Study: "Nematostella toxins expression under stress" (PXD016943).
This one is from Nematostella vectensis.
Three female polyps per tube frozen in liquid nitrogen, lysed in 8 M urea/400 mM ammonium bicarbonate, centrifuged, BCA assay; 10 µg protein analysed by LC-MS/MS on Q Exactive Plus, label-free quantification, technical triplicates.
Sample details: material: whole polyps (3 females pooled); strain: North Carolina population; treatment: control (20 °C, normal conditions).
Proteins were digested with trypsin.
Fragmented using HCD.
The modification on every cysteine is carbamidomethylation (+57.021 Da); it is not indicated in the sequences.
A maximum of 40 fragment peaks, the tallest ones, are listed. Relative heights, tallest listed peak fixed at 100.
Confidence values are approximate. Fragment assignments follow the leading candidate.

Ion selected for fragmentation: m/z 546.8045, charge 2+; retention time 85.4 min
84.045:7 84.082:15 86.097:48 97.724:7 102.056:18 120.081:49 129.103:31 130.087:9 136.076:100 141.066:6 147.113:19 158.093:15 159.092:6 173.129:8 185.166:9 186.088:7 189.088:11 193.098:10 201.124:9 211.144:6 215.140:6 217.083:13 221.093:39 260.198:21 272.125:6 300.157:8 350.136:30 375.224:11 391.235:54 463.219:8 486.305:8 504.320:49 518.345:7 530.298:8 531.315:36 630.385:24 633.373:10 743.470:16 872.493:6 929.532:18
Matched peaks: imm E-18 = 84.05; imm K-17 = 84.08; imm L/I = 86.10; imm E = 102.06; y1-18 = 129.10; y1-17 = 130.09; imm Y = 136.08; y1 = 147.11; a2 = 193.10; b2 = 221.09; y2 = 260.20; int. GVD = 272.13; int. GEL = 300.16; b3 = 350.14; y3 = 375.22; b4 = 463.22; y5 = 531.32; y6 = 630.39; y7 = 743.47; y9 = 929.53
First choice: YGELVGVDIK, probability 99%
Molecular formula: C50H81N11O16
Calculated monoisotopic mass: 1091.5863 Da
Precursor error: +7.5 ppm
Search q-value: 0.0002
Protein match: RRM domain-containing protein (NEMVEDRAFT_v1g233029, A7SCX6)
Organism: Nematostella vectensis
Measured neutral mass: 1091.594 Da